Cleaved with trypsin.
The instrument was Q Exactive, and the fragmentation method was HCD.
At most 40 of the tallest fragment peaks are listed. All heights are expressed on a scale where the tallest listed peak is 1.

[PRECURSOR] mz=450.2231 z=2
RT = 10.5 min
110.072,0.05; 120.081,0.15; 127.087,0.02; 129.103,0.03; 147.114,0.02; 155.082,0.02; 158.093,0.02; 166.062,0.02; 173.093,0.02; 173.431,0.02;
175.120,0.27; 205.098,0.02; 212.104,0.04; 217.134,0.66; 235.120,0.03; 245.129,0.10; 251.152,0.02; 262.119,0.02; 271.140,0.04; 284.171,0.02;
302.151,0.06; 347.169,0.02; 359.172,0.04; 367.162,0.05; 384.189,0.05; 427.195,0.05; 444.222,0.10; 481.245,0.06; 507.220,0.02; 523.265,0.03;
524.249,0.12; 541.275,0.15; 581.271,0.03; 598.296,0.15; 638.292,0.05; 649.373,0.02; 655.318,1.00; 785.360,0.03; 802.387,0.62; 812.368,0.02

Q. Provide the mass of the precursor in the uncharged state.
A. 898.432 Da = 2 × (m/z − 1.00728).

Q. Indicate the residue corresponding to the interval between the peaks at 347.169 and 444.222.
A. Delta = 97.053; match: proline (P) (residue mass 97.053).

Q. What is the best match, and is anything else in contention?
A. PFGGPPGDR, probability 99%

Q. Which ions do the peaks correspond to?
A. 175.12 y1; 347.17 y3; 444.22 y4; 541.28 y5; 271.14 y5^2+; 598.30 y6; 655.32 y7; 802.39 y8; 245.13 b2; 302.15 b3; 359.17 b4; 158.09 y1-NH3; 427.20 y4-NH3; 523.27 y5-H2O; 524.25 y5-NH3; 581.27 y6-NH3; 638.29 y7-NH3; 785.36 y8-NH3; 217.13 a2; 127.09 internal GP-CO; 155.08 internal GP; 205.10 internal FG; 212.10 internal GGP; 262.12 internal FGG; 367.16 internal PPGD; 120.08 immonium F

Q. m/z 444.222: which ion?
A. For m/z 444.222, the assignment is y4: the last 4 residues (PGDR), charge 1+.

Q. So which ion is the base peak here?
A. The peak at m/z 655.318 is y7: the last 7 residues (GGPPGDR), charge 1+.

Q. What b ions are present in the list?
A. b2, b3 and b4.